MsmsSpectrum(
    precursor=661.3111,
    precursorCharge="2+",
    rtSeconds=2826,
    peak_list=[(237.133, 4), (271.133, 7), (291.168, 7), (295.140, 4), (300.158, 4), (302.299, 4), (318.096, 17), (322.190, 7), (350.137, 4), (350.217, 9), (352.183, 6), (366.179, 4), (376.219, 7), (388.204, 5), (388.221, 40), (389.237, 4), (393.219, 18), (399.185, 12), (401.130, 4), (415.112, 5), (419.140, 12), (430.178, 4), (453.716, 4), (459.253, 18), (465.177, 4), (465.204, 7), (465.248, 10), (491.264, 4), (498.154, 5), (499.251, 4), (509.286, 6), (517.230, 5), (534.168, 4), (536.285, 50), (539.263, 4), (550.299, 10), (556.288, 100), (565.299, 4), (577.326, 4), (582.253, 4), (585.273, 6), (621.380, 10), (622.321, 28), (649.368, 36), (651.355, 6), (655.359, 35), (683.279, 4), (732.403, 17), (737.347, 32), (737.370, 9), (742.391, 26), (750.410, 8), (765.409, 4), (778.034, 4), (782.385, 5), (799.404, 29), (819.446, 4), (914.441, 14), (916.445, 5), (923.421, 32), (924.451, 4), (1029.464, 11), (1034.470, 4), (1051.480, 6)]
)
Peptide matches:
* (fo)-EIQWDYAPSGK	0.90
Modifications: formylation on the N-terminus; Formula: C60H84N14O20; Error: +6.8 ppm; Intensity explained: 27%; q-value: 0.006
Fragment assignments:
b2	271.133
y3	291.168
internal DYA	350.137
y4	388.221
b3	399.185
y5	459.253
internal WDY	465.177
y9-H2O²⁺	517.230
b4	585.273
y6	622.321
b5-NH3	683.279
y7	737.347
y8	923.421
y9-NH3	1034.470
y9	1051.480

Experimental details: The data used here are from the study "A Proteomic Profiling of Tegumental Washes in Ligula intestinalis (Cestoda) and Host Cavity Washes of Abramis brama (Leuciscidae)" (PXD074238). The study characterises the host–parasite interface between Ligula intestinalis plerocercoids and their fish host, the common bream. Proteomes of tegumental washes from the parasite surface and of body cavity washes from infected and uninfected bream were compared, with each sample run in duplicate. Experimental condition: extract: PBS wash with protease inhibitors. Proteins were subjected to digestion with trypsin. Run on timsTOF Pro.